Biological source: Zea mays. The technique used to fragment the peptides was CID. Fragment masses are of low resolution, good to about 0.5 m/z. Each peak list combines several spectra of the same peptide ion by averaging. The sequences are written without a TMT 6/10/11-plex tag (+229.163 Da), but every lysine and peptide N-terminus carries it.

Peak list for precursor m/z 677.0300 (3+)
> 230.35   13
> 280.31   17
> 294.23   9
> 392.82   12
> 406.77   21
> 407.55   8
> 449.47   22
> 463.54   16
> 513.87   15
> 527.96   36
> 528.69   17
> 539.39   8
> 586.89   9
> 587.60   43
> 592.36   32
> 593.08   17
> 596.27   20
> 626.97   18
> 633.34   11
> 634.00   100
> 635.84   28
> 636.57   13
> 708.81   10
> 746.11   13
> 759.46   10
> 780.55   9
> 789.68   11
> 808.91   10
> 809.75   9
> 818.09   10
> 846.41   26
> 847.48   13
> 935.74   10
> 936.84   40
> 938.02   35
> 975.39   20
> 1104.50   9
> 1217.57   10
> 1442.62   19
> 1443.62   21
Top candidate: KPQIEESYGSGYGR, probability 99%
Chemical formula: C84[13C]8H143N21[15N]2O28; Theoretical neutral mass: 2028.0682 Da
Annotation: y5 at 539.39, y6 +G at 596.27, y7 +Y at 759.46, y8 +S at 846.41, y9 +E at 975.39, y10 +E at 1104.50, y11 +I at 1217.57, y13 +PQ at 1442.62, b1 +K at 587.60, b1^2 at 294.23, b3^2 +PQ at 406.77, b4^2 +I at 463.54, b5^2 +E at 527.96, b6^2 +E at 592.36, b7^2 +S at 635.84, b9^2 +YG at 746.11, b10^2 +S at 789.68, b11^2 +G at 818.09, b7-H2O^2 at 626.97, b10-H2O^2 at 780.55, b11-H2O^2 at 808.91, y8 13C at 847.48, y13 13C at 1443.62